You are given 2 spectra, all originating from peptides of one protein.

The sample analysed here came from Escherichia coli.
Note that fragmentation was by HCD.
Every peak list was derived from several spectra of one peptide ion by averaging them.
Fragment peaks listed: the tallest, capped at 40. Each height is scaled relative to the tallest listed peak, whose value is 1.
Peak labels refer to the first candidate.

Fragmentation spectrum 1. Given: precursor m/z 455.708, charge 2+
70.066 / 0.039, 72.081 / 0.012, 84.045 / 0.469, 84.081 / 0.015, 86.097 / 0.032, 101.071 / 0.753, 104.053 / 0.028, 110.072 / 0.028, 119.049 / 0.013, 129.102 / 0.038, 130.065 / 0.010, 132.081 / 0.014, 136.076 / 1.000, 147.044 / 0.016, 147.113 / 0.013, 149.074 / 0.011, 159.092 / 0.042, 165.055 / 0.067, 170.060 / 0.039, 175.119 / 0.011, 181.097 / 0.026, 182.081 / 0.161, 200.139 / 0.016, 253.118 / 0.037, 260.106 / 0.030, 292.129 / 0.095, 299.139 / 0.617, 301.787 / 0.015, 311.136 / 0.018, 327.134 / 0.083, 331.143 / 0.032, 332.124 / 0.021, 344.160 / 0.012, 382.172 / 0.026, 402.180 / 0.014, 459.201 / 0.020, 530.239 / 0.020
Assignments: {"y1 +Y": 182.081, "y2 +A": 253.118, "b2 +MQ": 260.106, "b3 +A": 331.143, "b4 +A": 402.180, "b5 +G": 459.201, "b6 +A": 530.239, "imm. Q-NH3": 84.045, "imm. Q": 101.071, "imm. M": 104.053, "imm. Y": 136.076}
Leading candidate: MQAAGAQAY
Conf.: confident, 99%
Competing matches: none close

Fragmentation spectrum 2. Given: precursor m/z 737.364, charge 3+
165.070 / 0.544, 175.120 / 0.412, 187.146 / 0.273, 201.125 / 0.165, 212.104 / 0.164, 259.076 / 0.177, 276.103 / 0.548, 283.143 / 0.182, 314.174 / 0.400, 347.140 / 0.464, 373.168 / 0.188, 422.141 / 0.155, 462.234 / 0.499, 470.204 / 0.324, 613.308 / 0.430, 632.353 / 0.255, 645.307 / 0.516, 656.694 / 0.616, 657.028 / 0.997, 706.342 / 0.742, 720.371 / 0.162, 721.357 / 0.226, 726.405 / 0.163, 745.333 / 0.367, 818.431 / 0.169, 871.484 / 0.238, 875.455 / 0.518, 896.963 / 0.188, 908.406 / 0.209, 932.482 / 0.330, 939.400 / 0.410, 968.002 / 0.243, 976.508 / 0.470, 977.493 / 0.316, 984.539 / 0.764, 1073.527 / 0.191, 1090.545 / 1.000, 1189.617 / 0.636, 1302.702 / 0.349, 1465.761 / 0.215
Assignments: {"y1 +R": 175.120, "y6": 632.353, "y7 +W": 818.431, "y8 +G": 875.455, "y9 +T": 976.508, "y10 +N": 1090.545, "y11 +V": 1189.617, "y12 +L": 1302.702, "y13 +Y": 1465.761, "y17²⁺": 896.963, "y18²⁺ +A": 932.482, "y19²⁺ +A": 968.002, "b2 +M[+15.9949]Q": 276.103, "b3 +A": 347.140, "b8": 745.333, "b9 +Y": 908.406, "y10-NH3": 1073.527, "b2-CH4SO": 212.104, "b2-NH3": 259.076, "b3-CH4SO": 283.143}
Leading candidate: M[+15.9949]QAAGAQAYLVNTGWNGTGKR
Conf.: confident, 99%
Competing matches: none close

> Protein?
Phosphoenolpyruvate carboxykinase (ATP) (pckA, P22259).

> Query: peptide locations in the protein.
MQAAGAQAY (429-437), MQAAGAQAYLVNTGWNGTGKR (429-449).

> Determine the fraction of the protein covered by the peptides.
The peptides include 21 of the 540 residues of the protein (4%).